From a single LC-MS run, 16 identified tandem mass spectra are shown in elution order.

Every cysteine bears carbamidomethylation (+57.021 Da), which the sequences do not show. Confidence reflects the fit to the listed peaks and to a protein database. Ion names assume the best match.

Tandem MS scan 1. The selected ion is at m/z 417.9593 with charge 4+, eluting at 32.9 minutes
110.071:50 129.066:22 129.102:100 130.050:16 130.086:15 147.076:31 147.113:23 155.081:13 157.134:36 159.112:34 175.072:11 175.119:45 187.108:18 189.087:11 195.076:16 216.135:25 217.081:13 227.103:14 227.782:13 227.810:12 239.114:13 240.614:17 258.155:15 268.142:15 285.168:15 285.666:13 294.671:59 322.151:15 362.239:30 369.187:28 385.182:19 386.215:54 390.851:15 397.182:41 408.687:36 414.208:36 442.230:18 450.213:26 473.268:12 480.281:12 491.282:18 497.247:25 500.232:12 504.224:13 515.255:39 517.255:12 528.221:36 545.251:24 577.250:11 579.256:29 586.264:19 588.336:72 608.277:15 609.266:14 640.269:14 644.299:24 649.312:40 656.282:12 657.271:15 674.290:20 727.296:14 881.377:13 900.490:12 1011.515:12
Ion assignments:
110.071 immonium H
129.102 y1-H2O
130.086 y1-NH3
147.113 y1
159.112 a2
187.108 b2
285.666 y5-H2O^2+
294.671 y5^2+
362.239 y3
385.182 b7^2+
442.230 y9-NH3^2+
473.268 y4-H2O
491.282 y4
504.224 b5
588.336 y5
900.490 y9
1011.515 y10-NH3
Proposed peptides: {"VSSETHQGPGTPESKK": "probable, 90%"}
Mods: none
Calculated monoisotopic mass: 1667.8115 Da
Share of listed intensity explained: 34%
Source protein: Nuclear mitotic apparatus protein 1 (Numa1, E9Q7G0)
Residues: 1972-1987
Likely also present: QREMEEQM(ox)R (3+, m/z 418.18): y1 175.119, b2 285.168, b3 414.208, y3 450.213, b4 545.251, y4 579.256, b5 674.290

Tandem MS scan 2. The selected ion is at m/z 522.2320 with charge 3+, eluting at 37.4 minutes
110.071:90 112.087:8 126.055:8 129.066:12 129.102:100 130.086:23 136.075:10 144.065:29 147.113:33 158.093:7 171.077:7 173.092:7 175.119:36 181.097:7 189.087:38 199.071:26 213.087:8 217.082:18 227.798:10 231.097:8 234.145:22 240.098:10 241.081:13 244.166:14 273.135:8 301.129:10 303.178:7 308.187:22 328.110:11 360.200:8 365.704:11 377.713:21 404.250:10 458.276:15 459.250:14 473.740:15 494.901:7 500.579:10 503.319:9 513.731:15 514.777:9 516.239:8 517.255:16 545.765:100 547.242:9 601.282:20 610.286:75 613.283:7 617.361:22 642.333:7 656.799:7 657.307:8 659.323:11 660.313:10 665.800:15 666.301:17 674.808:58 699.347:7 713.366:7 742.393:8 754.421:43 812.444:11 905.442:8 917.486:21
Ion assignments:
112.087 immonium R-NH3
158.093 y1-NH3
175.119 y1
189.087 a2
199.071 b2-H2O
213.087 internal-TE-H2O
217.082 b2
231.097 internal-TE
303.178 y2
308.187 y5^2+
328.110 b3-H2O
360.200 y3
365.704 y6^2+
473.740 y8^2+
517.255 y9^2+
545.765 y10^2+
601.282 y11-H2O^2+
610.286 y11^2+
665.800 y12-H2O^2+
666.301 y12-NH3^2+
674.808 y12^2+
713.366 y6-NH3
Proposed peptides: {"DTEEGSSEDRVGQR": "confident, 99%"}
Mods: none
Calculated monoisotopic mass: 1563.6761 Da
Share of listed intensity explained: 43%
Source protein: Microtubule-actin cross-linking factor 1, isoforms 1/2/3/4 (Macf1, Q9QXZ0)
Residues: 3215-3228

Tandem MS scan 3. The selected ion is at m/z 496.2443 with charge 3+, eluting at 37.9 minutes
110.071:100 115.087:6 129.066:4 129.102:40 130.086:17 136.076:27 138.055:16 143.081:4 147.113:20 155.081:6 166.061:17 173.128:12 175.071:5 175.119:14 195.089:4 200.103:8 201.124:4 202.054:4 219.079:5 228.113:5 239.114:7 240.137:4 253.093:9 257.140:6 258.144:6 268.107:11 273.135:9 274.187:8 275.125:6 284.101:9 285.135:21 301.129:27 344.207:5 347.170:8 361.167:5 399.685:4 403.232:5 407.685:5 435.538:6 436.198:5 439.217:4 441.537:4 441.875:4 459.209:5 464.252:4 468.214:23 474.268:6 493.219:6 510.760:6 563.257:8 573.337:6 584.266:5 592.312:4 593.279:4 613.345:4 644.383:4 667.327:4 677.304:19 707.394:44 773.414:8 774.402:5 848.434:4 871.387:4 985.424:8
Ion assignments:
110.071 immonium H
129.102 y1-H2O
130.086 y1-NH3
136.076 immonium Y
147.113 y1
258.144 y2-H2O
275.125 b2
361.167 b6^2+
439.217 y3
459.209 b8-H2O^2+
468.214 b8^2+
584.266 b5
667.327 y5
Proposed peptides: {"HHTHAHVDIYEK": "confident, 99%"}
Mods: none
Calculated monoisotopic mass: 1485.7113 Da
Share of listed intensity explained: 39%
Source protein: NADPH:adrenodoxin oxidoreductase, mitochondrial (Fdxr, Q61578)
Residues: 62-73

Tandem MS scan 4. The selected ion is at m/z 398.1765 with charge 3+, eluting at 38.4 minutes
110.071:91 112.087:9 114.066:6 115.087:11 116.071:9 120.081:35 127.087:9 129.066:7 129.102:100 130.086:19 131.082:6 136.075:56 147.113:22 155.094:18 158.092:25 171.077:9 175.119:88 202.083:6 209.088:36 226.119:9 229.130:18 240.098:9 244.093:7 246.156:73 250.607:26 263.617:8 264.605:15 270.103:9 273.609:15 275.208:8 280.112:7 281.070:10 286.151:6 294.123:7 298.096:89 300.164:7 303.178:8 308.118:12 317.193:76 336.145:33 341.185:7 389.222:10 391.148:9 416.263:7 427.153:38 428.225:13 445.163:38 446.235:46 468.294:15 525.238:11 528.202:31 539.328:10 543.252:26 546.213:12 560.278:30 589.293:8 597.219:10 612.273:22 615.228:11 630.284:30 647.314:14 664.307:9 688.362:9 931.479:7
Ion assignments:
110.071 immonium H
112.087 immonium R-NH3
120.081 immonium F
158.092 y1-NH3
175.119 y1
202.083 internal-SN
229.130 y2-NH3
244.093 internal-NE
246.156 y2
264.605 b4-H2O^2+
270.103 a2
273.609 b4^2+
298.096 b2
300.164 y3-NH3
308.118 b5-H2O^2+
317.193 y3
427.153 b3-H2O
428.225 y4-H2O
445.163 b3
446.235 y4
528.202 b4-H2O
543.252 y5-NH3
546.213 b4
560.278 y5
615.228 b5-H2O
630.284 y6-NH3
647.314 y6
Proposed peptides: {"HCFTSNEAAR": "confident, 99%"}
Mods: only the fixed ones
Calculated monoisotopic mass: 1191.5091 Da
Share of listed intensity explained: 60%
Source protein: tRNA (guanine(6)-N(2))-methyltransferase THUMP3 (Thumpd3, P97770)
Residues: 240-249

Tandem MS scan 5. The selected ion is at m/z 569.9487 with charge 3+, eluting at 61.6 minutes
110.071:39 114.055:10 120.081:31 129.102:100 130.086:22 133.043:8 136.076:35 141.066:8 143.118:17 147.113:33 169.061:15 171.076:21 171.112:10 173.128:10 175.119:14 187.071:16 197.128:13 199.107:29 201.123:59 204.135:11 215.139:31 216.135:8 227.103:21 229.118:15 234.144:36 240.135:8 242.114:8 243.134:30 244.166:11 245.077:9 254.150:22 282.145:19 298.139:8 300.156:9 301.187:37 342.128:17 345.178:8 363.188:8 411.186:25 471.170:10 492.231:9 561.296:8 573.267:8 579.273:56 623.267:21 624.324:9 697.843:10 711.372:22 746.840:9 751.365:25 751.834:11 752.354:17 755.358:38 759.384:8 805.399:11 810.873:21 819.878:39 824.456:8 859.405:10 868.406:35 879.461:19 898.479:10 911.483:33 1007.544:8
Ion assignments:
110.071 immonium H
114.055 b1
129.102 y1-H2O
130.086 y1-NH3
133.043 immonium C(cam)
147.113 y1
171.076 b2
204.135 y2
242.114 b3
301.187 y3
411.186 b8^2+
561.296 y11^2+
Proposed peptides: {"(ac)-AGACGKPHMSPASLPGK": "confident, 99%"}
Mods: acetylation on the N-terminus
Calculated monoisotopic mass: 1706.8232 Da
Share of listed intensity explained: 25%
Source protein: Ribosome biogenesis protein BOP1 (Bop1, P97452)
Residues: 2-18

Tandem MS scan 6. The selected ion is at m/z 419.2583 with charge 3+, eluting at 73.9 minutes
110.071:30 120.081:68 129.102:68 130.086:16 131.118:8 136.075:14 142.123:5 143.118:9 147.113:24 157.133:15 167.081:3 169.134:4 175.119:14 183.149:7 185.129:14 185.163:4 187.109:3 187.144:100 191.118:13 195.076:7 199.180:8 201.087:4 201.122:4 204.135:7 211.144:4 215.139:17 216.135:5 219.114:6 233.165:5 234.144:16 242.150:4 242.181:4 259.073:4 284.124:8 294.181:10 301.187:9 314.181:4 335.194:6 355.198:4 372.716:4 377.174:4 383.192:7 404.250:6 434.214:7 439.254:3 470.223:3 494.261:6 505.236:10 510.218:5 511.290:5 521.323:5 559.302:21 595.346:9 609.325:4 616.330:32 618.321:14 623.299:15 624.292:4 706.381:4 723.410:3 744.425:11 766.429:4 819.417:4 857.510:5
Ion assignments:
129.102 y1-H2O
130.086 y1-NH3
147.113 y1
187.144 a2
215.139 b2
216.135 y2-H2O
234.144 y2
284.124 internal-PDA
372.716 y7^2+
383.192 internal-PDAV
404.250 y4
470.223 internal-PDAVS
521.323 y10^2+
616.330 y6
744.425 y7
857.510 y8
Proposed peptides: {"TLALIKPDAVSK": "confident, 99%"}
Mods: none
Calculated monoisotopic mass: 1254.7547 Da
Share of listed intensity explained: 43%
Source protein: Nucleoside diphosphate kinase homolog 7 (Nme7, Q9QXL8)
Residues: 113-124

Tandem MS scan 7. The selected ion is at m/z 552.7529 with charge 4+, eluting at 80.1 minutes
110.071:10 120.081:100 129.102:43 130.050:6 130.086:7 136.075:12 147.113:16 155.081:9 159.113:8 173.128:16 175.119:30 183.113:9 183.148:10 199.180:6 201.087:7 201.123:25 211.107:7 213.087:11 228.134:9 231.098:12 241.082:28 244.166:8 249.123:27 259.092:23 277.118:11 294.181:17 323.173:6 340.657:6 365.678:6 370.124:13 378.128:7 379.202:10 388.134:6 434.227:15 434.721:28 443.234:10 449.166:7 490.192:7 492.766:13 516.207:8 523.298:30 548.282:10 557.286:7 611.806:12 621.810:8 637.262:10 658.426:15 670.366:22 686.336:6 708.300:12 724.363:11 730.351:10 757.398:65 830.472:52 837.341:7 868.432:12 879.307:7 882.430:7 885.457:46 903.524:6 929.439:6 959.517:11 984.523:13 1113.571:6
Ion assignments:
120.081 immonium F
136.075 immonium Y
175.119 y1
201.087 internal-AE
228.134 internal-VQ
231.098 internal-EE-CO
241.082 internal-EE-H2O
259.092 internal-EE
370.124 internal-EEE-H2O
378.128 internal-DDF
379.202 y6^2+
388.134 internal-EEE
434.227 y7-H2O^2+
434.721 y7-NH3^2+
443.234 y7^2+
449.166 internal-DDFA
490.192 b4
492.766 y8^2+
523.298 y4
548.282 y9-H2O^2+
557.286 y9^2+
621.810 y10^2+
637.262 b5
670.366 y5
686.336 y11^2+
708.300 b6
757.398 y6
837.341 b7
868.432 y7-NH3
885.457 y7
984.523 y8
1113.571 y9
Proposed peptides: {"MKDDFAEEEEVQSFGYKR": "confident, 99%"}
Mods: none
Calculated monoisotopic mass: 2206.9841 Da
Share of listed intensity explained: 59%
Source protein: Collectin-12 (Colec12, Q8K4Q8)
Residues: 1-18

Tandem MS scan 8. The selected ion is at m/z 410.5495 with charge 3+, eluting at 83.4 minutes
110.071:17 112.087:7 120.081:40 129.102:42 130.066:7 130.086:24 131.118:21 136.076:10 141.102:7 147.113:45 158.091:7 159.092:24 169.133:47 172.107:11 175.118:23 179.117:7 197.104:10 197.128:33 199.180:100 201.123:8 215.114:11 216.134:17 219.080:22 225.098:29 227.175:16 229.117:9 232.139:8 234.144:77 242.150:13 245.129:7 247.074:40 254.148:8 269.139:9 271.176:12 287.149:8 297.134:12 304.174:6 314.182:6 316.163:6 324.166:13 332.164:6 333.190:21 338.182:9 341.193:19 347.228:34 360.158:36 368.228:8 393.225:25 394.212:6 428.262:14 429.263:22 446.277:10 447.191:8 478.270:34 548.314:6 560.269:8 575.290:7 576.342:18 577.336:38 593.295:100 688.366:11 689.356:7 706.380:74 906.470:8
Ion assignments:
110.071 immonium H
129.102 y1-H2O
130.086 y1-NH3
147.113 y1
159.092 immonium W
316.163 y2-NH3
324.166 b3
333.190 y2
428.262 y3-H2O
446.277 y3
906.470 y7
Proposed peptides: {"VSHLESMLWK": "probable, 90%"}
Mods: none
Calculated monoisotopic mass: 1228.6274 Da
Share of listed intensity explained: 17%
Source protein: Signal-induced proliferation-associated protein 1 (Sipa1, P46062)
Residues: 973-982

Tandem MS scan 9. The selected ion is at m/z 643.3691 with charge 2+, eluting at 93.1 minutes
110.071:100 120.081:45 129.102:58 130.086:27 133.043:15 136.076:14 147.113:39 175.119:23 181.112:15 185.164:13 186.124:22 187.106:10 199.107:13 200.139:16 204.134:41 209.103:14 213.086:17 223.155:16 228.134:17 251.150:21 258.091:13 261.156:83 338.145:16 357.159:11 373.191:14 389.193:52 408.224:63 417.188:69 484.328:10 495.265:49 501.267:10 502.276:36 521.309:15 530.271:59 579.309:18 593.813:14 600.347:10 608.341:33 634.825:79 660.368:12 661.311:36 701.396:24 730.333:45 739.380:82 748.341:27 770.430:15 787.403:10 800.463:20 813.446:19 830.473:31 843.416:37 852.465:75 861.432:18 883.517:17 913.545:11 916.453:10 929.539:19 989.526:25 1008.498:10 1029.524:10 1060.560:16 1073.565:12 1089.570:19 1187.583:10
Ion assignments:
133.043 immonium C(cam)
175.119 y1
185.164 a2
373.191 b3
600.347 y6
701.396 y7
800.463 y8
913.545 y9
Proposed peptides: {"LVCLVTGAPSIR": "probable, 90%"}
Mods: only the fixed ones
Calculated monoisotopic mass: 1284.7224 Da
Share of listed intensity explained: 7%
Source protein: Aspartate--tRNA ligase, mitochondrial (Dars2, Q8BIP0)
Residues: 587-598

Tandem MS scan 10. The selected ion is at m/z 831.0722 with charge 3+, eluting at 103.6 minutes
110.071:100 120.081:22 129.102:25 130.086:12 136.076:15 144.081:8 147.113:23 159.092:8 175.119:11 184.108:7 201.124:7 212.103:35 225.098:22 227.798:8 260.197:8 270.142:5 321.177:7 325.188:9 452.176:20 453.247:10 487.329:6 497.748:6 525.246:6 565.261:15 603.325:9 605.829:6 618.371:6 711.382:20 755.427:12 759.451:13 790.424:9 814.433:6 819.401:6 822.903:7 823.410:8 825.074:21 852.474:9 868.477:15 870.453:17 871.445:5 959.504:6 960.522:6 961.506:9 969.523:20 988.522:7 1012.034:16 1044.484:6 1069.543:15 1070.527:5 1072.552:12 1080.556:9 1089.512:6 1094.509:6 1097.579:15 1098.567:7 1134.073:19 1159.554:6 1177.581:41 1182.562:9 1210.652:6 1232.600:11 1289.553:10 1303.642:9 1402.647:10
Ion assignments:
110.071 immonium H
120.081 immonium F
175.119 y1
225.098 b2
759.451 y7
790.424 y14^2+
825.074 prec-H2O^3+
868.477 y15^2+
961.506 y17^2+
988.522 y9
1012.034 y18^2+
1069.543 y19^2+
1134.073 y20^2+
1177.581 y21^2+
Proposed peptides: {"HSEDTADRPPLHFNDLLGFGPR": "probable, 90%"}
Mods: none
Calculated monoisotopic mass: 2490.2040 Da
Share of listed intensity explained: 38%
Source protein: Cytochrome P450 (Cyp2d22, Q9JKY7)
Residues: 97-118

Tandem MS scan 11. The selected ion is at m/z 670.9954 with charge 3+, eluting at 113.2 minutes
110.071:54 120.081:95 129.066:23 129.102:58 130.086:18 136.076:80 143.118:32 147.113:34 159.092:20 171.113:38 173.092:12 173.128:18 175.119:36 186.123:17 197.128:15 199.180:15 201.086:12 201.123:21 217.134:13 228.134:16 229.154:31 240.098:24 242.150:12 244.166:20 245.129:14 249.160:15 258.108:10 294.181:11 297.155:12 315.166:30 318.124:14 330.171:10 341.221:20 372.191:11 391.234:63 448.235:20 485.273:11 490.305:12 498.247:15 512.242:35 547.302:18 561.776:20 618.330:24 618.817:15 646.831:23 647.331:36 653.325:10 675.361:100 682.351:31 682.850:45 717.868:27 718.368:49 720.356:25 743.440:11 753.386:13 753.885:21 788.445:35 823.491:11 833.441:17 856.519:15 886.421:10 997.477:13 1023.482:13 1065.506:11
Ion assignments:
110.071 immonium H
120.081 immonium F
129.102 y1-H2O
130.086 y1-NH3
136.076 immonium Y
143.118 a2
147.113 y1
171.113 b2
244.166 a3
294.181 y2
391.234 y3
490.305 y4
720.356 y6
833.441 y7
997.477 b10-H2O
Proposed peptides: {"LGTDVHGTFSYLDDVPFK": "probable, 90%"}
Mods: none
Calculated monoisotopic mass: 2009.9735 Da
Share of listed intensity explained: 35%
Source protein: Ubiquitin-associated protein 1 (Ubap1, Q8BH48)
Residues: 6-23
Likely also present: AVFWHSSAHVLGAAAEQQLGAVLCR (4+, m/z 670.35): y1 175.119, y3 448.235, y4 547.302, y6 675.361, y7 788.445, b8 886.421, b9 1023.482

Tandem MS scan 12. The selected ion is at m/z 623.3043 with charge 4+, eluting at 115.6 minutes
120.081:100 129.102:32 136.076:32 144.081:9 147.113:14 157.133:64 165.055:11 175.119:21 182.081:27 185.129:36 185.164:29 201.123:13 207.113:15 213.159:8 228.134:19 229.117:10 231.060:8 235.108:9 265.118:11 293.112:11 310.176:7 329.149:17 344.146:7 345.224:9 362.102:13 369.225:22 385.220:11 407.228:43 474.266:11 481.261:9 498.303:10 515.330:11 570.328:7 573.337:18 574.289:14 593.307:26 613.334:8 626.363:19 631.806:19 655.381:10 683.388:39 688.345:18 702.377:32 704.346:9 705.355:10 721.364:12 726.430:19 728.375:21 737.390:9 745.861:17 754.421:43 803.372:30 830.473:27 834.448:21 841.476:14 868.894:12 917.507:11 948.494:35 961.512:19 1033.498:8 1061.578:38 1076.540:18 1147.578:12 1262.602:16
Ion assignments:
175.119 y1
344.146 internal-DDL
345.224 y3
362.102 internal-MDD
385.220 b3
407.228 y7-NH3^2+
474.266 y4
481.261 y8^2+
498.303 b4
573.337 y5
574.289 y10^2+
626.363 b5
631.806 y11^2+
683.388 b6
688.345 y12^2+
702.377 y6
726.430 a7
737.390 b7-NH3
745.861 y13^2+
754.421 b7
803.372 y14^2+
830.473 y7
868.894 y15^2+
961.512 y8
1076.540 y9
1147.578 y10
1262.602 y11
Proposed peptides: {"LRDLQGAMDDLDADMKEVEAVR": "confident, 99%"}
Mods: none
Calculated monoisotopic mass: 2489.1890 Da
Share of listed intensity explained: 41%
Source protein: Utrophin (Utrn, E9Q6R7)
Residues: 2691-2712
Likely also present: AILNLQWPYK (2+, m/z 623.35): y1 147.113, b2 185.129, y2 310.176, y4 593.307, y5 721.364, y6 834.448, y7 948.494, y8 1061.578

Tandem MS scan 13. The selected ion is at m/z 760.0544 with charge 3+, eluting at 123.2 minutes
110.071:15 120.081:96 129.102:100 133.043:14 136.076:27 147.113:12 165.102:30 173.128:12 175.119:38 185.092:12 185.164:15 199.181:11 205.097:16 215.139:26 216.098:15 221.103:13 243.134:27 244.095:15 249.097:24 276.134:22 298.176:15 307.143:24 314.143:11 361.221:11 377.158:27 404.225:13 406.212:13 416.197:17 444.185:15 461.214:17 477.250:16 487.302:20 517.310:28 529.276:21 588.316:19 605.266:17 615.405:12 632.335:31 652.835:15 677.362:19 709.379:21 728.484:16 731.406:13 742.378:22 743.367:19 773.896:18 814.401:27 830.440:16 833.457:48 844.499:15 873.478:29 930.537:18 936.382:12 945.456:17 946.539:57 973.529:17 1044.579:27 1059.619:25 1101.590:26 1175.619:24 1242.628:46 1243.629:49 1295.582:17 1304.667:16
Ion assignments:
110.071 immonium H
175.119 y1
221.103 a2
249.097 b2
377.158 b3
605.266 b5
731.406 y6
844.499 y7
936.382 b8
973.529 y8
1101.590 y9
Proposed peptides: {"(pyro)-QHQLDMEALKQELQVLSER": "probable, 90%"}
Mods: cyclisation to pyroglutamate on the N-terminus
Calculated monoisotopic mass: 2277.1423 Da
Share of listed intensity explained: 14%
Source protein: TRIO and F-actin-binding protein (Triobp, Q99KW3)
Residues: 1840-1858
Likely also present: FGANAILGVSLAVCK (2+, m/z 760.41): y1 147.113, b2 205.097, b3 276.134, y2 307.143, y3 406.212, b5 461.214, y4 477.250, y6 677.362, y8 833.457, y9 946.539, y10 1059.619

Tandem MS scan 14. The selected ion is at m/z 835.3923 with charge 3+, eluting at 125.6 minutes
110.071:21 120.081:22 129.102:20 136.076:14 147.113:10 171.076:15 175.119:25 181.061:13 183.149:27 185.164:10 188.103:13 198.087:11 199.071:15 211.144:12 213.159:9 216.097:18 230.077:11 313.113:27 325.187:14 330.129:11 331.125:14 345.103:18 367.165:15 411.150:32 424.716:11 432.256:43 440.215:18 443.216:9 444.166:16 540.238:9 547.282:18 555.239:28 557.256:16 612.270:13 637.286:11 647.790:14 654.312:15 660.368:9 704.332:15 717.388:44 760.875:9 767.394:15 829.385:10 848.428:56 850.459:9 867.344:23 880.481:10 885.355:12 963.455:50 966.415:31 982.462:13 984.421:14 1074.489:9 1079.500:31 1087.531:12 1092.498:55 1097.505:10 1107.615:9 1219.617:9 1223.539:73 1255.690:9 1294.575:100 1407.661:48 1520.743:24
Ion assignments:
175.119 y1
183.149 internal-PL-CO
185.164 internal-VL-CO
188.103 a2
198.087 b2-H2O
199.071 b2-NH3
211.144 internal-PL
213.159 internal-VL
216.097 b2
230.077 internal-ND
313.113 b3-H2O
325.187 internal-PLN
330.129 internal-DDV
331.125 b3
345.103 internal-NDD
411.150 b4-NH3
424.716 y7^2+
432.256 y3
440.215 internal-DPLN
443.216 internal-DDVL
547.282 y4
555.239 internal-PLNDD
612.270 y10^2+
647.790 y11^2+
654.312 internal-PLNDDV
660.368 y5
704.332 y12^2+
717.388 y6
760.875 y13^2+
829.385 prec-H2O^3+
848.428 y7
867.344 b8-H2O
885.355 b8
963.455 y8
966.415 b9-H2O
982.462 y17^2+
984.421 b9
1074.489 y9-H2O
1079.500 b10-H2O
1087.531 y19^2+
1092.498 y9
1097.505 b10
1223.539 y10
1294.575 y11
1407.661 y12
1520.743 y13
Proposed peptides: {"QSDPLNDDVLLAMEDMGLDKER": "confident, 99%"}
Mods: none
Calculated monoisotopic mass: 2503.1571 Da
Share of listed intensity explained: 82%
Source protein: Serine/threonine-protein kinase SIK3 (Sik3, Q6P4S6)
Residues: 341-362

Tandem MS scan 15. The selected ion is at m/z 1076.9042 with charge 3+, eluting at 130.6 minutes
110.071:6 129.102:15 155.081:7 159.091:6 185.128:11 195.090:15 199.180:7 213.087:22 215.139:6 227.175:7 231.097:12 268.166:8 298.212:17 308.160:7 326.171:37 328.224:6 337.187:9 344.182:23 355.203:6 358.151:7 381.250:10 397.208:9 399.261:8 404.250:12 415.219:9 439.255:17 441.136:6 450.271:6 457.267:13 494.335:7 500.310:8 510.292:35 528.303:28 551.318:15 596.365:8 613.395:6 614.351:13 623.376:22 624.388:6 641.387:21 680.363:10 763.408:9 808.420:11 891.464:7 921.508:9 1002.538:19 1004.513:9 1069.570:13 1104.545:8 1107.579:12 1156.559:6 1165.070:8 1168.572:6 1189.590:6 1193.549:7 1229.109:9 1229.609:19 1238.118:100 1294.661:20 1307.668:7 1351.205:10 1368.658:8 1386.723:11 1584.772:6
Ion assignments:
110.071 immonium H
129.102 y1-H2O
155.081 internal-PG
159.091 immonium W
185.128 internal-LA
199.180 internal-LL-CO
213.087 b2-H2O
215.139 internal-TL
227.175 internal-LL
231.097 b2
268.166 internal-LPG
298.212 internal-LLA
326.171 b3-H2O
328.224 internal-TLL
344.182 b3
381.250 internal-LLPG
399.261 internal-TLLA
404.250 y3
439.255 b4-H2O
457.267 b4
500.310 a5
510.292 b5-H2O
528.303 b5
551.318 y4
613.395 a6
623.376 b6-H2O
641.387 b6
680.363 y5
808.420 y6
921.508 y7
1104.545 y18^2+
1107.579 y8
1189.590 y20^2+
1229.109 y21-H2O^2+
1229.609 y21-NH3^2+
1238.118 y21^2+
1294.661 y22^2+
1307.668 y10
1351.205 y23^2+
1386.723 y24^2+
1584.772 y12
Proposed peptides: {"ETLLALLPGLSISAHQNYAEWLQEFKEK": "confident, 99%"}
Mods: none
Calculated monoisotopic mass: 3227.6867 Da
Share of listed intensity explained: 76%
Source protein: Ribosome-binding protein 1 (Rrbp1, Q99PL5)
Residues: 1265-1292

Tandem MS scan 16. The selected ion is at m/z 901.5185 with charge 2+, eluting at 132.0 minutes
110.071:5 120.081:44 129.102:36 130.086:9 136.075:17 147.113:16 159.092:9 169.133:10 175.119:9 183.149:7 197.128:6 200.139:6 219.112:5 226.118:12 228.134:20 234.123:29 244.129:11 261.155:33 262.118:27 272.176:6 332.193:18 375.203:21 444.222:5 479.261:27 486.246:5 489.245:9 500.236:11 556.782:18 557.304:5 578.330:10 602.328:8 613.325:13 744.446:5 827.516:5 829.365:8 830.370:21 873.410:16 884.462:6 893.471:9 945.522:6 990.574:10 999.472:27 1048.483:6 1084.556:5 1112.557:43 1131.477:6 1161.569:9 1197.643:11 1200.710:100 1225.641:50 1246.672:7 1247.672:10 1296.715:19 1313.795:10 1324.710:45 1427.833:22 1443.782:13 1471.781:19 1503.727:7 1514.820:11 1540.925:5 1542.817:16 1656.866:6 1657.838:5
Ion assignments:
120.081 immonium F
136.075 immonium Y
175.119 y1
234.123 a2
262.118 b2
375.203 b3
489.245 b4
602.328 b5
827.516 y7
990.574 y8
1200.710 y10
1313.795 y11
1427.833 y12
1540.925 y13
Proposed peptides: {"NFINLPIYQQLLGLR": "confident, 99%"}
Mods: none
Calculated monoisotopic mass: 1801.0250 Da
Share of listed intensity explained: 31%
Source protein: Microtubule-actin cross-linking factor 1, isoforms 1/2/3/4 (Macf1, Q9QXZ0)
Residues: 1607-1621

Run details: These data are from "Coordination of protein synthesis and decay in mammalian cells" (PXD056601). Sample organism: Mus musculus. Proteolytic enzyme: trypsin. How were the spectra acquired? On Orbitrap Exploris 480, using HCD.